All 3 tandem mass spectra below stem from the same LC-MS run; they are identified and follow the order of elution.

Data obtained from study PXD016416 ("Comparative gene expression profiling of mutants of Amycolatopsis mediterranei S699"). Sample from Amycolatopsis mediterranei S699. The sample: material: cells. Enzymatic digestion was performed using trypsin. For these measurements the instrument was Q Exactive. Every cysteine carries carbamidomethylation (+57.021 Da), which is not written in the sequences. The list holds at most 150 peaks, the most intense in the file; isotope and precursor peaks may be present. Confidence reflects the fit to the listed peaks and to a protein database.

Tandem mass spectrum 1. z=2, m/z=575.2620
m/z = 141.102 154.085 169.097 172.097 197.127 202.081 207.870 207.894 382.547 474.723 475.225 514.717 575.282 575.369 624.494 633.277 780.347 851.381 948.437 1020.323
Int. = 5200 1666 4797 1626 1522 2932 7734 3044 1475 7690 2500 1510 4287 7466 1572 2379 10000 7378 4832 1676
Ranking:
1. SNPAFDNDAAK	90%
Formula: C48H72N14O19
Bond coverage: 4 of 10
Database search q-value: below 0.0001
Taxon: Amycolatopsis mediterranei
Observed mass: 1148.509 Da
Order taken from the database: S1-N2, D6-K11
Assignments:
141.102: int. PA-CO
169.097: int. PA
202.081: b2
474.723: y9 2+
475.225: y9 2+ isotope
633.277: y6
780.347: y7
851.381: y8
948.437: y9

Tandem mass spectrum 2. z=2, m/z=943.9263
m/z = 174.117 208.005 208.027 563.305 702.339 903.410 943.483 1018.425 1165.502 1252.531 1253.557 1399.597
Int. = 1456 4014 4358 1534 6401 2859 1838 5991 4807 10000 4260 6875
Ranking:
1. AVDTTFSFDSNPEETAR	90%
Formula: C80H119N21O32
Bond coverage: 6 of 16
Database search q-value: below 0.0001
Taxon: Amycolatopsis mediterranei
Observed mass: 1885.838 Da
Order taken from the database: A1-T5, S10-N11, P12-R17
Assignments:
702.339: y6
903.410: y8
1018.425: y9
1165.502: y10
1252.531: y11
1399.597: y12

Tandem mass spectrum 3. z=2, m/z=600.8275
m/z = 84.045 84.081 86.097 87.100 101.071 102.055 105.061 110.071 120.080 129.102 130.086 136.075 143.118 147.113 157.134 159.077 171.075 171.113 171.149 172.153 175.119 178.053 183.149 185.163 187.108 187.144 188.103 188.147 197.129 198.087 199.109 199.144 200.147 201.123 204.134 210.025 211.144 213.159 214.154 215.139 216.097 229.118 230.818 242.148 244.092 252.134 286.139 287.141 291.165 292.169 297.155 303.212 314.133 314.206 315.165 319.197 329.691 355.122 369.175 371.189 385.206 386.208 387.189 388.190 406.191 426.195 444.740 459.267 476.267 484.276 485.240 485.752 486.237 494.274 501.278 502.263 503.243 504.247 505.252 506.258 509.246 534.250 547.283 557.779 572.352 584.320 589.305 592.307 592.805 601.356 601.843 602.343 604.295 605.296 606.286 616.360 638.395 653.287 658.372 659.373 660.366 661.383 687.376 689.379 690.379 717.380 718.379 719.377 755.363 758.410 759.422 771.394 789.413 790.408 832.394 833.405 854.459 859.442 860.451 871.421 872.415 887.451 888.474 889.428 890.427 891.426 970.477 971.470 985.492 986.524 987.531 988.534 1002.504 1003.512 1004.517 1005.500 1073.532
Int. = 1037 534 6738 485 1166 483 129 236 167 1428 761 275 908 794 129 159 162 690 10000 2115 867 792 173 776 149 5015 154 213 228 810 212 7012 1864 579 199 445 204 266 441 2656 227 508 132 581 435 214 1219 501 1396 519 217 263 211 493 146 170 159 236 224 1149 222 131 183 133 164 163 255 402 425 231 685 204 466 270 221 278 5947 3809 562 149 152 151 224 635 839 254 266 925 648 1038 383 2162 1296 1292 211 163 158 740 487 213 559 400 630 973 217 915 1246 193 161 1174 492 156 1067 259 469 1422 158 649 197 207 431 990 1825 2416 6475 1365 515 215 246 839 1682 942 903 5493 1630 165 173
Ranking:
1. VVIGDLTPDSGK	99%
Formula: C52H89N13O19
Bond coverage: 10 of 11
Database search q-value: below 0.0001
Taxon: Amycolatopsis mediterranei
Observed mass: 1199.640 Da
Order taken from the database: none
Assignments:
84.081: K-NH3 immonium
86.097: L/I immonium
87.100: L/I immonium isotope
129.102: y1-H2O
130.086: y1-NH3
143.118: int. IG-CO
147.113: y1
171.113: int. IG
171.149: a2
172.153: a2 isotope
185.163: int. VI-CO
187.108: y2-NH3
199.109: int. TP
199.144: b2
200.147: b2 isotope
201.123: int. DL-CO
204.134: y2
213.159: int. VI
229.118: int. DL
286.139: int. IGD
287.141: int. IGD isotope
291.165: y3
292.169: y3 isotope
314.133: int. TPD
385.206: int. VIGD
387.189: int. GDLT
406.191: y4
484.276: b5
485.240: y5-H2O
503.243: y5
504.247: y5 isotope
505.252: y5 2nd isotope
506.258: y5 3rd isotope
592.307: precursor-NH3 2+
592.805: precursor-NH3 2+ isotope
604.295: y6
717.380: y7
832.394: y8
871.421: y9-H2O
872.415: y9-NH3
889.428: y9
985.492: y10-NH3
1002.504: y10
Probably mixed in: TIVVELEDRK/2 at m/z 601.34, with b2 215.139, y2 303.212, b3 314.206, y4 547.283, y5 660.366, y6 789.413, y7 888.474